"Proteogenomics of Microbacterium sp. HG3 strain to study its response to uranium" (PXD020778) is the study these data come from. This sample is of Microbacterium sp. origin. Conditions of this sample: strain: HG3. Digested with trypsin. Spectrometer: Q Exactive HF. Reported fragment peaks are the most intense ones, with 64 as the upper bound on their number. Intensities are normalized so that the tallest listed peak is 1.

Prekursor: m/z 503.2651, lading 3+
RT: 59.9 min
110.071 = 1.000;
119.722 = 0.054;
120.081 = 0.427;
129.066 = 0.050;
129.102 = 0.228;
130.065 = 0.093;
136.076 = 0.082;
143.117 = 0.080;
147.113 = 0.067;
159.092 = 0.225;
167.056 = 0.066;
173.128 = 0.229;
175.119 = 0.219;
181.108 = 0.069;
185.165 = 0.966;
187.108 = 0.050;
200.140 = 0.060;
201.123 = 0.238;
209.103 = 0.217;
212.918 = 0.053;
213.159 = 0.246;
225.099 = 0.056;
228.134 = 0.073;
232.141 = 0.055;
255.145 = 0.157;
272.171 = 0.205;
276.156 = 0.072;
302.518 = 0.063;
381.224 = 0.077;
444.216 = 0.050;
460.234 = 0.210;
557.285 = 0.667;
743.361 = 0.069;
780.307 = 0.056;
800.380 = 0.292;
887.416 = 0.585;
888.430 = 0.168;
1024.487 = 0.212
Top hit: VLSLAHSGWPGMPR (99%)
PTMs: none
Monoisotopic mass: 1506.7766 Da
Bond coverage: 9 of 13
Measured neutral mass: 1506.773 Da
Stretches of unproven order: V1-L2, S3-A5, G11-M12
Fragment ions: Imm-H = 110.071; Imm-W = 159.092; internal LS-CO = 173.128; y1 = 175.119; internal AH-CO = 181.108; a2 = 185.165; internal LS = 201.123; internal AH = 209.103; b2 = 213.159; internal HS = 225.099; y2-NH3 = 255.145; y2 = 272.171; y8^2+ = 444.216; y4 = 460.234; y5 = 557.285; y6 = 743.361; y7 = 800.380; y8 = 887.416; y9 = 1024.487